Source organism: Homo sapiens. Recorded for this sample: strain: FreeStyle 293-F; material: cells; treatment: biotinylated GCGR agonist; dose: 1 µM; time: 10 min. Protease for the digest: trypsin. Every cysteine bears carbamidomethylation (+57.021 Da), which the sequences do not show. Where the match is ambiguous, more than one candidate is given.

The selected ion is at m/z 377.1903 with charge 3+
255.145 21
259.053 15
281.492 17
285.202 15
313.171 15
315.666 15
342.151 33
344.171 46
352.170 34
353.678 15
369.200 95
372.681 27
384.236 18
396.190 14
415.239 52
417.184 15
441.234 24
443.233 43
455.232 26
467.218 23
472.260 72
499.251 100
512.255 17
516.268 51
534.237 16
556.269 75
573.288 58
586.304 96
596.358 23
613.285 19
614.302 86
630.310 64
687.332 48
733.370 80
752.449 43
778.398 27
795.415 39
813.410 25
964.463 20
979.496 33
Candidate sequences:
  [-17.0265]-QAFLAETPRGG - tentative, 60%
Precursor neutral mass: 1128.549 Da
Peaks accounted for:
y7²⁺: 344.171
b4: 443.233
b9²⁺: 499.251
y7: 687.332
b9-H2O: 979.496